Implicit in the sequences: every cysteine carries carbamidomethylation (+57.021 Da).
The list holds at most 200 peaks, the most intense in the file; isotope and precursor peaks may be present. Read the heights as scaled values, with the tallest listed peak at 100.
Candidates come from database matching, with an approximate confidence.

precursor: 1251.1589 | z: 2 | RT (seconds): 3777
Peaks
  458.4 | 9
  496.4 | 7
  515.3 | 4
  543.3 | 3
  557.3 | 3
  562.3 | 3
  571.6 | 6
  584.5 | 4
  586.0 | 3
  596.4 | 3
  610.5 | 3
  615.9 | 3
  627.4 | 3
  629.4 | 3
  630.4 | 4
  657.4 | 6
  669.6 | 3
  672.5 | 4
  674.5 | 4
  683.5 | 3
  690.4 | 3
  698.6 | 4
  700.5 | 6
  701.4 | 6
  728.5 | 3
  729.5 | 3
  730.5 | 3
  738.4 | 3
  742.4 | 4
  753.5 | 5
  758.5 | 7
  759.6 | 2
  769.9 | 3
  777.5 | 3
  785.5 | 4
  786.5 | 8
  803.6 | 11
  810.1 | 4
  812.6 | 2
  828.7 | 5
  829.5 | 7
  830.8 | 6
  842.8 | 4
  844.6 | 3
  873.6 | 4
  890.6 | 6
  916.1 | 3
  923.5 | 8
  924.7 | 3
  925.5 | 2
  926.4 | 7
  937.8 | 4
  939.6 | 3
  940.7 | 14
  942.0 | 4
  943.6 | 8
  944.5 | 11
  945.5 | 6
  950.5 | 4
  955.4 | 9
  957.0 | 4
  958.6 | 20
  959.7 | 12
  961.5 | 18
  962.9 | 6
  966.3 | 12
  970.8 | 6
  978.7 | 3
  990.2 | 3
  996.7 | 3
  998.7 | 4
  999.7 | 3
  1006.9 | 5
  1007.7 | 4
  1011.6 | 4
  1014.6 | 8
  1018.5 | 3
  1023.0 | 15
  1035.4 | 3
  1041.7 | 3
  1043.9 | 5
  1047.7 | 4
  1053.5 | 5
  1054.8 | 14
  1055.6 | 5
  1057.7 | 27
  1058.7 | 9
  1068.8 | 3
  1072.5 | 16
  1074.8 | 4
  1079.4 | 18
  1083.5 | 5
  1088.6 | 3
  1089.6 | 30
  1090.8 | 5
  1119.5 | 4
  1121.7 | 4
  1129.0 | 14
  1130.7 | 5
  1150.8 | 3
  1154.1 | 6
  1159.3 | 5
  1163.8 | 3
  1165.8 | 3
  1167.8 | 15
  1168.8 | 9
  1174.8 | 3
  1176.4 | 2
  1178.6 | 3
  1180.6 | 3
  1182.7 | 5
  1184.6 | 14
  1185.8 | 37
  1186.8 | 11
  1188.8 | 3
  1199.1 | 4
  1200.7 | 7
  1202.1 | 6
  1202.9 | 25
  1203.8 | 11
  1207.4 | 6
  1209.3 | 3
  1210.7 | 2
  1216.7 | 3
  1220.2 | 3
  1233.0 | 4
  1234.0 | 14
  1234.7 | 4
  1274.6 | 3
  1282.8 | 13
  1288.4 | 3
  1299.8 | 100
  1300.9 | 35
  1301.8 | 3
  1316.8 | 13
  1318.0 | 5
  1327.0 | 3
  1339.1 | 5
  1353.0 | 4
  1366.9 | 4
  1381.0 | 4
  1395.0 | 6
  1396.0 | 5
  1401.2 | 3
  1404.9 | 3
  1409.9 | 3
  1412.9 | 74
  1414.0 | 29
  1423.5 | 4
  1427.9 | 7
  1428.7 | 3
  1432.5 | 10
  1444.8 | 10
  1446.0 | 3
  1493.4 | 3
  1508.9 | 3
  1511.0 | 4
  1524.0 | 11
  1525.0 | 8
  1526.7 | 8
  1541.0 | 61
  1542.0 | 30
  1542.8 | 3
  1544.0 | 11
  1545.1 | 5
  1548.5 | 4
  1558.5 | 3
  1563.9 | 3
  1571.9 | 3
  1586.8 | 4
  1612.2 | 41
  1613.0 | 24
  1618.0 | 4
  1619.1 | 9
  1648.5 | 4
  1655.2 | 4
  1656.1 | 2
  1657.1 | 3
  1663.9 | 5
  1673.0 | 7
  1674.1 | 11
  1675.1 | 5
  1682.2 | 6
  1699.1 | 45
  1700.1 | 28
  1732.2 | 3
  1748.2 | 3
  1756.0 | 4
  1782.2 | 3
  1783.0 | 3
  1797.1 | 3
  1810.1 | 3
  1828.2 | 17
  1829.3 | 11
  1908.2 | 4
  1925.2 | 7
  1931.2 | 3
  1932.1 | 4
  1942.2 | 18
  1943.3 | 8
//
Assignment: LFDIANESAQLNQVEEELIVVK (very strong, 99%)
Theoretical neutral mass: 2500.3061 Da | Error: -1.1 ppm | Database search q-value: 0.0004 | From protein: ATP synthase subunit delta (atpH, P37811) | Species: Bacillus subtilis | Measured neutral mass: 2500.303 Da | Termini: one end was not made by the enzyme | Order taken from the database: L1-A5, I19-K22
Fragment matches: 458.4 [y4], 571.6 [y5], 700.5 [y6], 829.5 [y7], 958.6 [y8], 1057.7 [y9], 1185.8 [y10], 1299.8 [y11], 1412.9 [y12], 1541.0 [y13], 1612.2 [y14], 1699.1 [y15], 1828.2 [y16], 1942.2 [y17], 674.5 [b6], 803.6 [b7], 890.6 [b8], 961.5 [b9], 1089.6 [b10], 1202.9 [b11], 1316.8 [b12], 1444.8 [b13], 1544.0 [b14], 1673.0 [b15], 683.5 [y6-NH3], 812.6 [y7-NH3], 940.7 [y8-H2O], 1167.8 [y10-H2O], 1282.8 [y11-NH3], 1524.0 [y13-NH3], 1810.1 [y16-H2O], 1054.8 [y19-H2O++], 657.4 [b6-NH3], 785.5 [b7-H2O], 786.5 [b7-NH3], 873.6 [b8-NH3], 943.6 [b9-H2O], 944.5 [b9-NH3], 1072.5 [b10-NH3], 945.5 [b9-NH3 isotope], 959.7 [y8 isotope], 1058.7 [y9 isotope], 1090.8 [b10 isotope], 1168.8 [y10-H2O isotope], 1186.8 [y10 isotope], 1203.8 [b11 isotope], 1300.9 [y11 isotope], 1318.0 [b12 isotope], 1414.0 [y12 isotope], 1446.0 [b13 isotope], 1525.0 [y13-NH3 isotope], 1542.0 [y13 isotope], 1545.1 [b14 isotope], 1613.0 [y14 isotope], 1700.1 [y15 isotope], 1829.3 [y16 isotope], 1943.3 [y17 isotope]

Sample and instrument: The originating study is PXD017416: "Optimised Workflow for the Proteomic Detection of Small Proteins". The sample material stems from Bacillus subtilis subsp. subtilis str. 168. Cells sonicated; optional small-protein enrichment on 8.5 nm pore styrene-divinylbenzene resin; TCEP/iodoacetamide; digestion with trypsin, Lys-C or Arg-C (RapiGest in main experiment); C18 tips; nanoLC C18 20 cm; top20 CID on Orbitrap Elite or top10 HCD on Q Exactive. Sample details: strain: 168 trp+; material: cells (intracellular proteins); extract: Lys-C digest; method: LTQ Orbitrap Elite, CID. Peptides were produced with trypsin as the protease. How were the ions fragmented? By CID. Expect fragment mass errors of up to 0.5 m/z.